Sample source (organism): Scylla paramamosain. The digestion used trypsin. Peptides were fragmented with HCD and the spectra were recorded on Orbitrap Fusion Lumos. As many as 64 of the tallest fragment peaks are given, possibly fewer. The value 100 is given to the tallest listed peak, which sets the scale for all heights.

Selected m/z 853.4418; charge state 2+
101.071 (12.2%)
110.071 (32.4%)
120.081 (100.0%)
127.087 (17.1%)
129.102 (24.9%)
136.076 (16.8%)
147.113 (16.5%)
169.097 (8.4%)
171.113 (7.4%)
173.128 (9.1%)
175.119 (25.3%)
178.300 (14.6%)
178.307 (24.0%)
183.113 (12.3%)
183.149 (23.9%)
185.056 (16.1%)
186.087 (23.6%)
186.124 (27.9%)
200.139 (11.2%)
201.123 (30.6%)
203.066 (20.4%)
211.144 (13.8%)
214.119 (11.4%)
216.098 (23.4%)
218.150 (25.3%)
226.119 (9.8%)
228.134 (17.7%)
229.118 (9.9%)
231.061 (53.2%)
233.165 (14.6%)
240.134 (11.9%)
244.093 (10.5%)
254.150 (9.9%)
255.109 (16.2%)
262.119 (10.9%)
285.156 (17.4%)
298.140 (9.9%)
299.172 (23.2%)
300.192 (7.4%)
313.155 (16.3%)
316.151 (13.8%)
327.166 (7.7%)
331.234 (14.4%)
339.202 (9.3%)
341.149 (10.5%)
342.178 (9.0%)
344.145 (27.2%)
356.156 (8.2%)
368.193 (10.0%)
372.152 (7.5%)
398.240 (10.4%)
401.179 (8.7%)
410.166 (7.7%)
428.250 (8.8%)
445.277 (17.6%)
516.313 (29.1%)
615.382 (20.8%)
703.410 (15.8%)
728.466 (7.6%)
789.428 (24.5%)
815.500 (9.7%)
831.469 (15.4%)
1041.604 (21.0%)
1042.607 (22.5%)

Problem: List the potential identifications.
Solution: DDLFNTNASIVANLAK (firm)

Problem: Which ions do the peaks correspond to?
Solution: 147.113 y1 | 218.150 y2 | 331.234 y3 | 445.277 y4 | 516.313 y5 | 615.382 y6 | 728.466 y7 | 815.500 y8 | 231.061 b2 | 344.145 b3 | 129.102 y1-H2O | 200.139 y2-H2O | 201.123 y2-NH3 | 428.250 y4-NH3 | 203.066 a2 | 316.151 a3 | 285.156 internal-VAN | 299.172 internal-ANL | 300.192 internal-SIV | 398.240 internal-IVAN | 401.179 internal-NTNA | 120.081 immonium F

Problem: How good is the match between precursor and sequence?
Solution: m/z (calc) = 853.4414; error = +0.5 ppm.

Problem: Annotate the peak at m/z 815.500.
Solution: Ion: y8. m/z: 815.500. Corresponds to the last 8 residues (SIVANLAK), charge 1+.